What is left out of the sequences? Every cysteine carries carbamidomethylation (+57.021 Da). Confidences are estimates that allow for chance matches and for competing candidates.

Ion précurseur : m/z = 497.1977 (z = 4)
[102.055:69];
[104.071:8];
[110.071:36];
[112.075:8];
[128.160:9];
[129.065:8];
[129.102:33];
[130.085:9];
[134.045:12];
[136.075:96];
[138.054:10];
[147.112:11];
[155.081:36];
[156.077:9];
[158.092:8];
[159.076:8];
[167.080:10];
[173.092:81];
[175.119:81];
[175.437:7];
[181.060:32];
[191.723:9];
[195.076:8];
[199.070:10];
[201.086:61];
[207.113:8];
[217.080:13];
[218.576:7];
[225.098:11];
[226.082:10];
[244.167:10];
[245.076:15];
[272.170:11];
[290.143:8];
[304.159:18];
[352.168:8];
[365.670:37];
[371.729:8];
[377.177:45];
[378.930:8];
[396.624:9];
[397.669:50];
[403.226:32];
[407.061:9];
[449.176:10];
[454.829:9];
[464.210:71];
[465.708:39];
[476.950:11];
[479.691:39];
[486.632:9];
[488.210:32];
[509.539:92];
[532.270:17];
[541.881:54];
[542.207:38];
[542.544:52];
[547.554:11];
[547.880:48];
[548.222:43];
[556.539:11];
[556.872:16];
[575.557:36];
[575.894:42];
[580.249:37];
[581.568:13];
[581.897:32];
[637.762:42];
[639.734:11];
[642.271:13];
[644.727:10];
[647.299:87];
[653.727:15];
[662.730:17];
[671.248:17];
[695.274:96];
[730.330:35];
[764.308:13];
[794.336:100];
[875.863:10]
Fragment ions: 175.12: y1 +R; 290.14: y2 +D; 377.18: y3 +S; 464.21: y4 +S; 580.25: y10 2+; 637.76: y11 2+ +D; 695.27: y12 2+ +D; 509.54: y13 3+ +H; 547.55: y14 3+ +N; 245.08: b2 +EN(+0.98); 158.09: y1-NH3; 671.25: b12-H2O 2+; 102.06: a1; 217.08: a2; 110.07: imm(H); 136.08: imm(Y)
Putative peptide: EN(+0.98)TNHDDSSRDSYSSDR
Estimated probability: 0.80
Lower-ranked matches: ENTN(+0.98)HDDSSRDSYSSDR (prob. 0.20)
Localization is not certain.
From protein: Chromodomain-helicase-DNA-binding protein 1 (CHD1, O14646); Protein positions: 1532-1548; Species: Homo sapiens
Likely co-fragmented peptide: AEM(+15.99)DEVER [z=2] - 201.09: b2; 304.16: y2; 403.23: y3; 532.27: y4; 647.30: y5; 794.34: y6

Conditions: The sample material stems from Homo sapiens. Experimental condition: material: colorectal tissue, microdissected cells (FFPE); clinical group: adenoma. The protein sample was treated with trypsin for digestion. The peptide ions were fragmented by HCD.